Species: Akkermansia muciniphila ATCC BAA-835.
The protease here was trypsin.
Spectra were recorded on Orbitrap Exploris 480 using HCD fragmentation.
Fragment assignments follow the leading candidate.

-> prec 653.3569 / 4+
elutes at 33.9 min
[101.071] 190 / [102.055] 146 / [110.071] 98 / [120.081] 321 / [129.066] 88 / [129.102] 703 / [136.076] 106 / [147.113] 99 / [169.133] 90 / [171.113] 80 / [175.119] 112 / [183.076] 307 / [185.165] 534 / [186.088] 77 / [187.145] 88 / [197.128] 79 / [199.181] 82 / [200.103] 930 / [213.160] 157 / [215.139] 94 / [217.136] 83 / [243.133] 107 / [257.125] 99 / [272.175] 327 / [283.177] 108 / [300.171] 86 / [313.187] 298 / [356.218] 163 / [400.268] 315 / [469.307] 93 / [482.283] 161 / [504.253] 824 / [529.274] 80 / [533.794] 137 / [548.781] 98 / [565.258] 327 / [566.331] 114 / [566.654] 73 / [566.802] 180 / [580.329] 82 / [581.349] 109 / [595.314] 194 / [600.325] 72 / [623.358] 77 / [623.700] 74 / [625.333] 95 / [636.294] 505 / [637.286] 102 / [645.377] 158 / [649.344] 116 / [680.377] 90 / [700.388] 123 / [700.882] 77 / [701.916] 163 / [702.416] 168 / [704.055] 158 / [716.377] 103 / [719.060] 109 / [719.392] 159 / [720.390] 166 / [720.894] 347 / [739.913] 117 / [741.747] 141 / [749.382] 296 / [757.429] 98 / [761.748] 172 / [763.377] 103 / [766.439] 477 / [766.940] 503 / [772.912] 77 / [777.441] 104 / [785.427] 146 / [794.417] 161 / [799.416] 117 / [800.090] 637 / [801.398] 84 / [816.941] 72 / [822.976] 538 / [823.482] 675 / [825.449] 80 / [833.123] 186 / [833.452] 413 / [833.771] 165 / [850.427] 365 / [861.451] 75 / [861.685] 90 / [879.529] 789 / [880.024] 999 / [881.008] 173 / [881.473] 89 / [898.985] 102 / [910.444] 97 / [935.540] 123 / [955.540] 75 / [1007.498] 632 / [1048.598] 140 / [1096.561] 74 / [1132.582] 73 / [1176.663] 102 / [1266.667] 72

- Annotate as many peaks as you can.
  175.119: y1
565.258: y5
636.294: y6
749.382: y7
850.427: y8
566.802: y11++
595.314: y12++
716.377: y14++
772.912: y15++
719.060: y20+++
761.748: y21+++
800.090: y22+++
213.160: b2
533.794: b9++
739.913: b13++
816.941: b15++
185.165: a2
283.177: internal PGK
356.218: internal IEL
101.071: Imm-Q
102.055: Imm-E
110.071: Imm-H
120.081: Imm-F
719.392: y20+++ M+1

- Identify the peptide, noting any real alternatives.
  1. LVDQGHRLFIELGPGKTLAGMMAR 99%
Looks chimeric with: AQLIELIQSKLGADTTKK, charge 3, m/z 653.05; its peaks: y1 147.113, b2 200.103, b3 313.187, y7 720.390, y10 1048.598, y11 1176.663